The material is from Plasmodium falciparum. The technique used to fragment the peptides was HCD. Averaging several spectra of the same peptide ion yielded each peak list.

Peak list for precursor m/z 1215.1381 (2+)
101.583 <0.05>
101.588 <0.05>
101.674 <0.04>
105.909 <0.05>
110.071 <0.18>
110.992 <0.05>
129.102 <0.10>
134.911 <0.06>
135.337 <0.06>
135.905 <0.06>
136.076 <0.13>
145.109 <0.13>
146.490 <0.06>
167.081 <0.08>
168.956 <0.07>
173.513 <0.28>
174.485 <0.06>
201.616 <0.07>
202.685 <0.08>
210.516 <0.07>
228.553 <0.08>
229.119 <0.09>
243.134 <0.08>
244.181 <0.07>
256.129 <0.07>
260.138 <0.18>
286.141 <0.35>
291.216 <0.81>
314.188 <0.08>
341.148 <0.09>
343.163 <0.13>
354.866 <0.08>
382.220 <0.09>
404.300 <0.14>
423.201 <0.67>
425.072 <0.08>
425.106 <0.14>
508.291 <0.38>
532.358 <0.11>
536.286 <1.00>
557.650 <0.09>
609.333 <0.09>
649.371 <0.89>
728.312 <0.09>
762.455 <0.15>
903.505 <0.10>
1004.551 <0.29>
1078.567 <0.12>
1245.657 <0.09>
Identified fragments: 291.216: y1, 404.300: y2, 532.358: y3, 903.505: y6, 1004.551: y7, 260.138: b1, 423.201: b2, 536.286: b3, 649.371: b4, 762.455: b5, 508.291: a3, 243.134: int LE, 136.076: Imm-Y, 145.109: whole tag
Putative peptide: (+144.10)-DYLLLEEEYITNQEQIK(+144.10)
Confidence: very strong, 99%
Lower-ranked matches: none
Elemental formula: C104[13C]6H173N23[15N]2O36
Calculated monoisotopic mass: 2428.2617 Da